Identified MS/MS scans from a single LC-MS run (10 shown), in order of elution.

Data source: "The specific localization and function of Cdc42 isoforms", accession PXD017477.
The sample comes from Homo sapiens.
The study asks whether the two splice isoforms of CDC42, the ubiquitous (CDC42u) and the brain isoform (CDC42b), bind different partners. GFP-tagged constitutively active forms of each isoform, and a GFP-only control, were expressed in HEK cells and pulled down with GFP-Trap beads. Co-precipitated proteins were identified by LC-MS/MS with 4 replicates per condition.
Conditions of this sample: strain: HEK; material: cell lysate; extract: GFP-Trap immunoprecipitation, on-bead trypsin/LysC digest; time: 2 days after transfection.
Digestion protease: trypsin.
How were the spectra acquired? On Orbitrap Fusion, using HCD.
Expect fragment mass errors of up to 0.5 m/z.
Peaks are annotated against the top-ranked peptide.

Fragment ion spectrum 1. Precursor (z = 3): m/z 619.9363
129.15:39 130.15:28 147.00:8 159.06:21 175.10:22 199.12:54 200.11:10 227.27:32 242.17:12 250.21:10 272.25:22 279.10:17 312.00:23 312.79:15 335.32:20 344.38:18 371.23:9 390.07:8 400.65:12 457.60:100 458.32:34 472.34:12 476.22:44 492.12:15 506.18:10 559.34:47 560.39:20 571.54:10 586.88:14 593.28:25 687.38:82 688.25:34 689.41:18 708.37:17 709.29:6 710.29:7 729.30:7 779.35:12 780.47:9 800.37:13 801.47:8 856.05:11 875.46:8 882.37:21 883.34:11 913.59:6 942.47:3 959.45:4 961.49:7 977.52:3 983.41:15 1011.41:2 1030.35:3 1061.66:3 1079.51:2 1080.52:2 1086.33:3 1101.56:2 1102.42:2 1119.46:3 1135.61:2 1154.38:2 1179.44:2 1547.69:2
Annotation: 199.12 is b2-NH3; 593.28 is y5; 175.10 is y1; 159.06 is Imm-W; 882.37 is y8; 708.37 is y6; 983.41 is y9; 492.12 is y9^2 or y4; 779.35 is y7; 883.34 is y8+i; 875.46 is b8; 709.29 is y6+i; 959.45 is b9-NH3; 1079.51 is b10
Hits:
1. KSPSSDSWTCADTSTER, probability 90%

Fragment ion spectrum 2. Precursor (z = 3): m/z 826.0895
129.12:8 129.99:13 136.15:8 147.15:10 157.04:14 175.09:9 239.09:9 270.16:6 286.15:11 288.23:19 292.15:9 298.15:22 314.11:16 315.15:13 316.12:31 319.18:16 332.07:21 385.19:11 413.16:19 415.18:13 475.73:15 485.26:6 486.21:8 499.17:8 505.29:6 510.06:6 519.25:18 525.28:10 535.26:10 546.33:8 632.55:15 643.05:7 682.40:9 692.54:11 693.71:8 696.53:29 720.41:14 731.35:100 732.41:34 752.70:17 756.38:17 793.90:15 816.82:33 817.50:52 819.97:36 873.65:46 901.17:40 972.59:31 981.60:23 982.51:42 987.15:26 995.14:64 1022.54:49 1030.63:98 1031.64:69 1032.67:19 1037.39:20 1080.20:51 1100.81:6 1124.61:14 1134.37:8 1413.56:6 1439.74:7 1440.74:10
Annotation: 731.35 is y7; 873.65 is b16^2; 819.97 is precursor-H2O^3; 732.41 is y7+i; 816.82 is b15^2; 972.59 is y9; 696.53 is b13^2; 1037.39 is b10; 519.25 is b10^2; 752.70 is b14^2; 756.38 is b7; 319.18 is y3; 632.55 is b12^2; 475.73 is b9^2; 720.41 is y13^2 or b20^3; 157.04 is y1-H2O; 535.26 is y5; 175.09 is y1; 1134.37 is b11; 1439.74 is y13
Hits:
1. ARVVNTDHGSPEQLQIPVTDSGR, probability 99%
Backbone bonds with an ion: 12 of 22 | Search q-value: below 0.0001

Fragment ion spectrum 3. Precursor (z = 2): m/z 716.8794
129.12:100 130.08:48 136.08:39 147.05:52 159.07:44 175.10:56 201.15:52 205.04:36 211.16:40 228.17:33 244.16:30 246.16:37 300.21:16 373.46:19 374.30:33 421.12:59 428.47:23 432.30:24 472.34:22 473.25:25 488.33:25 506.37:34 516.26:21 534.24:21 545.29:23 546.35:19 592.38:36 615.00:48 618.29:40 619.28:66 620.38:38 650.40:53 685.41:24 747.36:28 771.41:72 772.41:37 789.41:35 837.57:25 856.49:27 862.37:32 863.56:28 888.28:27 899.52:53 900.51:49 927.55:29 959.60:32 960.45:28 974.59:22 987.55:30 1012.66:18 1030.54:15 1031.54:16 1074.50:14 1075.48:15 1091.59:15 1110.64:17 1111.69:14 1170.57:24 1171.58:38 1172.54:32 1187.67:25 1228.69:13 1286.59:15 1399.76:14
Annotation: 129.12 is y1-H2O; 771.41 is y6; 421.12 is b4; 899.52 is y7; 147.05 is y1; 615.00 is y10^2; 159.07 is Imm-W; 246.16 is y2; 772.41 is y6+i; 205.04 is b2; 228.17 is y2-H2O; 888.28 is b8; 1187.67 is b10; 1170.57 is b10-NH3; 545.29 is y4; 516.26 is b5-H2O; 534.24 is b5; 1012.66 is y8; 1110.64 is y9-NH3; 1286.59 is b11; 1111.69 is y9-NH3+i; 1074.50 is b9; 1228.69 is y10
Hits:
1. TCTDIKPEWLVK, probability 90%

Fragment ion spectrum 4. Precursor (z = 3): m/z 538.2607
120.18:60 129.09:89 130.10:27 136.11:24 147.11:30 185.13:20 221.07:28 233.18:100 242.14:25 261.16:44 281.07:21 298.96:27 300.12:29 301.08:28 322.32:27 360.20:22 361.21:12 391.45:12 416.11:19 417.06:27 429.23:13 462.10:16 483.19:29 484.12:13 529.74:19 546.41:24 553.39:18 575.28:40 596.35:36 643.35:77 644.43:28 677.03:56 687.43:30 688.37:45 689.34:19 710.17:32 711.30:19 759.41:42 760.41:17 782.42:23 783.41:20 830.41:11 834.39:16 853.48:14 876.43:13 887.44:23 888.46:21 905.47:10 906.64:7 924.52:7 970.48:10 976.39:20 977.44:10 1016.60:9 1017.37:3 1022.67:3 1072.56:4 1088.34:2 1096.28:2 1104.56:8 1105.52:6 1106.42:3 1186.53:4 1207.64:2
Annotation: 233.18 is a2; 129.09 is y1-H2O; 643.35 is y6; 120.18 is Imm-F; 677.03 is y12^2 or b12^2; 261.16 is y2 or b2; 147.11 is y1; 644.43 is y6+i; 322.32 is y6^2; 546.41 is y5; 360.20 is y3; 976.39 is y9; 970.48 is b8; 977.44 is y9+i; 1104.56 is y10; 1105.52 is y10+i
Hits:
1. FLTFKDCDPGEVNK, probability 90%

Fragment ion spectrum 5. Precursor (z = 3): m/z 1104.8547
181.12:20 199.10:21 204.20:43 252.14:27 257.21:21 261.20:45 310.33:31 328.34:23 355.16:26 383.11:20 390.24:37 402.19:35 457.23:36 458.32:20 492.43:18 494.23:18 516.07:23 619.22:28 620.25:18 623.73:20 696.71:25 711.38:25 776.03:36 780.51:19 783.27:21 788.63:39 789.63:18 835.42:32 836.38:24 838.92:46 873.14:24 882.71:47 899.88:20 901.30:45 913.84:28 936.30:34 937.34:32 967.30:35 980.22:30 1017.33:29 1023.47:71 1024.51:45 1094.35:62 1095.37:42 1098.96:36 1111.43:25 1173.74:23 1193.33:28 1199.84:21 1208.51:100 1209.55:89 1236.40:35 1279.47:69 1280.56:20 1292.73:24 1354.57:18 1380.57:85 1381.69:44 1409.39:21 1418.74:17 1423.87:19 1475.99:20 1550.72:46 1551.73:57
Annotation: 1208.51 is y12; 1209.55 is y12+i; 1380.57 is y14; 1023.47 is y10; 1279.47 is y13; 1094.35 is b10; 1550.72 is b14; 1024.51 is y10+i; 261.20 is y3; 1381.69 is y14+i; 204.20 is y2; 1095.37 is b10+i; 390.24 is y4; 1098.96 is precursor-H2O^3; 776.03 is b14^2; 967.30 is b18^2; 936.30 is y9; 835.42 is y8; 310.33 is y6^2; 1017.33 is b19^2; 619.22 is y6; 355.16 is b3; 711.38 is b13^2; 1292.73 is b12; 873.14 is y18-H2O^2; 783.27 is y16^2; 199.10 is a2; 1280.56 is y13+i; 492.43 is b4
Hits:
1. LLQHPSICSDPTEEPTALTAGQSTSETQEGGK, probability 90%

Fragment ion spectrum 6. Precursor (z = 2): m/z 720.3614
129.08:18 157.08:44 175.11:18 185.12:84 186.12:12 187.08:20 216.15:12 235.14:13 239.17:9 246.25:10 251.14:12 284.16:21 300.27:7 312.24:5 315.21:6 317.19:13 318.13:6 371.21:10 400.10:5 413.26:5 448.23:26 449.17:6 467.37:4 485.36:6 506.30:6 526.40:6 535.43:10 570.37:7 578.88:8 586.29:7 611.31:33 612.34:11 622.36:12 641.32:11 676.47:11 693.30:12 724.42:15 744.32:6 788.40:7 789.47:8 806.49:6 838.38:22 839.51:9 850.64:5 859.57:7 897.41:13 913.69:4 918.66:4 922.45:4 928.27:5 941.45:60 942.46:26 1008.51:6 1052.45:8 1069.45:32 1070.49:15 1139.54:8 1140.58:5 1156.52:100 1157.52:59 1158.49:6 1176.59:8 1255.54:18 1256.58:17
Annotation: 1156.52 is y10; 185.12 is b2; 941.45 is y8; 1157.52 is y10+i; 157.08 is a2; 611.31 is y5; 1069.45 is y9; 448.23 is y4; 942.46 is y8+i; 838.38 is y7; 284.16 is b3; 1255.54 is y11; 175.11 is y1; 1256.58 is y11+i; 1070.49 is y9+i; 724.42 is y6; 317.19 is y3; 612.34 is y5+i; 246.25 is y2; 535.43 is y9^2; 371.21 is b4; 839.51 is y7+i; 1139.54 is y10-NH3; 578.88 is y10^2; 1176.59 is b11-H2O; 1052.45 is y9-NH3; 300.27 is y3-NH3; 449.17 is y4+i; 1140.58 is y10-NH3+i
Hits:
1. ALVSQCNLYMAAR, probability 90%

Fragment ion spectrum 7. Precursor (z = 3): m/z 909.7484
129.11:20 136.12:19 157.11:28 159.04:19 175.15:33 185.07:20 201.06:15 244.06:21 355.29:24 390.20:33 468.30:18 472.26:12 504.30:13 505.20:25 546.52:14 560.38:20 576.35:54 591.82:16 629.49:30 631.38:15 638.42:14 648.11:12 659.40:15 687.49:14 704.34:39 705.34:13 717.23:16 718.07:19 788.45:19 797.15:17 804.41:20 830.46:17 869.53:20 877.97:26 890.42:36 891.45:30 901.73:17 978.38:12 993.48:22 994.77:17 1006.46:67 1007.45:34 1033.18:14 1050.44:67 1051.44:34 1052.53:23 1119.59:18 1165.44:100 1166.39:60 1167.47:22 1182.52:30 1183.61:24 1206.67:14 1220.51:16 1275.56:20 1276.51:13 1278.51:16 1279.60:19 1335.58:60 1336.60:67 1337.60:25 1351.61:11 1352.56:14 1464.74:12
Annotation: 1165.44 is y10; 1050.44 is y9; 1006.46 is b9; 1166.39 is y10+i; 1335.58 is y12; 576.35 is y5; 704.34 is y6; 890.42 is y7; 1007.45 is b9+i; 1051.44 is y9+i; 175.15 is y1; 390.20 is y3; 157.11 is a2 or y1-H2O; 505.20 is y4; 993.48 is y8; 1275.56 is b12-H2O; 804.41 is b7; 560.38 is b10^2; 185.07 is b2; 718.07 is y13^2; 159.04 is Imm-W; 1119.59 is b10; 830.46 is b16-H2O^2; 1278.51 is y11; 659.40 is y12-H2O^2; 638.42 is b12-H2O^2; 1206.67 is b11; 705.34 is y6+i; 1276.51 is b12-H2O+i
Hits:
1. AIDKNFDSDISSVGIDGCWQADSQR, probability 90%

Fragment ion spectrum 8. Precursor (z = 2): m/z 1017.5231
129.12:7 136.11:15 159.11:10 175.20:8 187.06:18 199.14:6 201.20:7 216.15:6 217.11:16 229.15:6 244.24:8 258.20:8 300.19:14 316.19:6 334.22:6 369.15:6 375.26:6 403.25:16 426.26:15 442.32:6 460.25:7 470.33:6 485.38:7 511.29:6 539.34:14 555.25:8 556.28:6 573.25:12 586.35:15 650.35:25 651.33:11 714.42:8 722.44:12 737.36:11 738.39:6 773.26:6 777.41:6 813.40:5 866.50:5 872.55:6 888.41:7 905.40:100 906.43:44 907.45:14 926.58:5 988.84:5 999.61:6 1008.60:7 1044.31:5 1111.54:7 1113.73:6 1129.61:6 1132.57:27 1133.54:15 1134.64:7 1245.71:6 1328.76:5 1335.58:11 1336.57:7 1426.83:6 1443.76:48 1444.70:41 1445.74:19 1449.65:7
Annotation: 905.40 is y8; 1443.76 is y13; 906.43 is y8+i; 1444.70 is y13+i; 1132.57 is y10; 650.35 is y5; 187.06 is b2; 403.25 is b4; 1133.54 is y10+i; 300.19 is b3; 573.25 is b6-H2O; 722.44 is y13^2; 737.36 is y6; 651.33 is y5+i; 159.11 is a2; 258.20 is y2-NH3; 1111.54 is b11-H2O; 129.12 is y1-H2O; 1008.60 is precursor-H2O^2; 888.41 is y8-NH3; 1129.61 is b11; 1245.71 is y11; 738.39 is y6+i; 375.26 is a4; 999.61 is b10-NH3; 1328.76 is y12-H2O
Hits:
1. SVLCSTPTINIPASPFMQK, probability 90%

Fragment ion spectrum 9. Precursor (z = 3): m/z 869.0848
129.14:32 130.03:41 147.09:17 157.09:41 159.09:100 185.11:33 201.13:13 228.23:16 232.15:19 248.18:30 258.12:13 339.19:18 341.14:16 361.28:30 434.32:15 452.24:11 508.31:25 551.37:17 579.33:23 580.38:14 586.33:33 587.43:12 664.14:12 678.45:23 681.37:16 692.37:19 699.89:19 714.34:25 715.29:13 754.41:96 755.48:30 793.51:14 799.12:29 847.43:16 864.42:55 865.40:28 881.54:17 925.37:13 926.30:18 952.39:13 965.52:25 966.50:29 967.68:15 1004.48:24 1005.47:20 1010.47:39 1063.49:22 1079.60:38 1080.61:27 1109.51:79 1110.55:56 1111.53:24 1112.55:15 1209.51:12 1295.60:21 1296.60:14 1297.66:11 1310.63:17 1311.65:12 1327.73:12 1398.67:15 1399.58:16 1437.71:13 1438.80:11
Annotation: 159.09 is Imm-W; 1109.51 is b10; 1110.55 is b10+i; 864.42 is y8; 157.09 is a2; 1010.47 is b9; 1079.60 is y10; 185.11 is b2; 129.14 is y1-H2O; 361.28 is y3; 248.18 is y2; 865.40 is y8+i; 1080.61 is y10+i; 965.52 is y9; 508.31 is y4; 678.45 is y6; 579.33 is y5; 1295.60 is b11; 699.89 is b12^2; 881.54 is b8; 1310.63 is y12; 147.09 is y1; 1399.58 is b12+i; 847.43 is y8-NH3; 1398.67 is b12; 1296.60 is b11+i; 1311.65 is y12+i
Hits:
1. ALEDPAHFEVWCQNTGEVAFLTK, probability 90%

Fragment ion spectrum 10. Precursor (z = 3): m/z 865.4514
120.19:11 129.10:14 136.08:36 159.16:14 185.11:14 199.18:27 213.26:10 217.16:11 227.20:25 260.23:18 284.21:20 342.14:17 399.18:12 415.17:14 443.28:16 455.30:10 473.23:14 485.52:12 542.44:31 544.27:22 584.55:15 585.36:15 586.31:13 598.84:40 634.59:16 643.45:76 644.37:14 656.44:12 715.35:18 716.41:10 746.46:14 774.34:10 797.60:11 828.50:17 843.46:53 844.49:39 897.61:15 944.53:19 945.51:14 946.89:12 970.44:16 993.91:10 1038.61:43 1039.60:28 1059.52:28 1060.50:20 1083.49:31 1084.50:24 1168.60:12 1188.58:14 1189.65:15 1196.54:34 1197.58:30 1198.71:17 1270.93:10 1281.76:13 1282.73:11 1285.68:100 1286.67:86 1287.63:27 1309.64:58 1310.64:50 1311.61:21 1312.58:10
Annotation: 1285.68 is y11; 1286.67 is y11+i; 643.45 is y11^2; 1309.64 is b13; 843.46 is y7; 1310.64 is b13+i; 598.84 is b12^2; 1196.54 is b12; 1083.49 is b11; 542.44 is b11^2; 1197.58 is b12+i; 1059.52 is y9; 1084.50 is b11+i; 1060.50 is y9+i; 944.53 is y8; 260.23 is y2; 970.44 is b10; 129.10 is y1-H2O; 746.46 is y6; 945.51 is y8+i; 1188.58 is y10; 120.19 is Imm-F; 774.34 is b8
Hits:
1. GGDGPMCRPVILLPEDTPPFLELK, probability 90%